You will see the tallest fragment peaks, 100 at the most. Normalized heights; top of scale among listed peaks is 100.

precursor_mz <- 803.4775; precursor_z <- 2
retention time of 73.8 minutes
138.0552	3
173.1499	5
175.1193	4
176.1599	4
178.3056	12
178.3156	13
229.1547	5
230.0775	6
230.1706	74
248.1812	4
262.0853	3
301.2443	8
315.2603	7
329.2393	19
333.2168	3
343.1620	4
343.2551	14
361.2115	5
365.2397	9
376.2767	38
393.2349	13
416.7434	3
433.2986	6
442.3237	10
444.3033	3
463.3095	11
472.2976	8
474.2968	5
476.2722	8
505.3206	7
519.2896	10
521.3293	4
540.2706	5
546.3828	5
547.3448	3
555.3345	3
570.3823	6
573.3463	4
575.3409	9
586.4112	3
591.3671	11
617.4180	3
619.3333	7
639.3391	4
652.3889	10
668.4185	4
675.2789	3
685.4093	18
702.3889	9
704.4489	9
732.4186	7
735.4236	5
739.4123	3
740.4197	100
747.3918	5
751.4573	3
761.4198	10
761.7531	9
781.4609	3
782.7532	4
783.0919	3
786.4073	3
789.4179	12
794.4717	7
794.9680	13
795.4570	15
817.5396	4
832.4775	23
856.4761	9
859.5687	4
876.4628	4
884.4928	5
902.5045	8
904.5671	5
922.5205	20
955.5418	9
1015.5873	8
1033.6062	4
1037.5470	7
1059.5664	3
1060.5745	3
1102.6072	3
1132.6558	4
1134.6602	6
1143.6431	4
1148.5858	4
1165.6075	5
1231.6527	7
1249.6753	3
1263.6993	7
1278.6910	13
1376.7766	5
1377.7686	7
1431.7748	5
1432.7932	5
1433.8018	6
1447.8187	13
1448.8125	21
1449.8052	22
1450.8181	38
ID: [TMT6plex]-LETESLLQSK[TMT6plex] [0.99]
Formula: C65[13C]8H126N14[15N]2O23; Calculated monoisotopic mass: 1604.9391 Da; Precursor error: +0.8 ppm; Intensity explained: 30%
Explained peaks: 230.1706 = tag ion, 315.2603 = a1, 343.2551 = b1, 376.2767 = y1, 444.3033 = a2, 463.3095 = y2, 472.2976 = b2, 555.3345 = b3-H2O, 573.3463 = b3, 591.3671 = y3, 702.3889 = b4, 704.4489 = y4, 761.4198 = a5, 789.4179 = b5, 794.4717 = p-H2O++, 794.9680 = p-NH3++, 817.5396 = y5, 884.4928 = b6-H2O, 902.5045 = b6, 904.5671 = y6, 1015.5873 = b7, 1033.6062 = y7, 1134.6602 = y8, 1143.6431 = b8, 1263.6993 = y9
Probable second peptide in the scan: [TMT6plex]-VLQDGNVFEK[TMT6plex] (2+, m/z 803.97): 442.3237 = b2, 505.3206 = y2, 570.3823 = b3, 652.3889 = y3, 685.4093 = b4, 751.4573 = y4, 856.4761 = b6, 922.5205 = y6, 955.5418 = b7, 1037.5470 = y7, 1102.6072 = b8, 1165.6075 = y8, 1231.6527 = b9, 1278.6910 = y9

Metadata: Sampled organism(s): Arabidopsis thaliana. Protein cleavage by trypsin. Note that the data were acquired on Orbitrap Fusion Lumos with HCD fragmentation.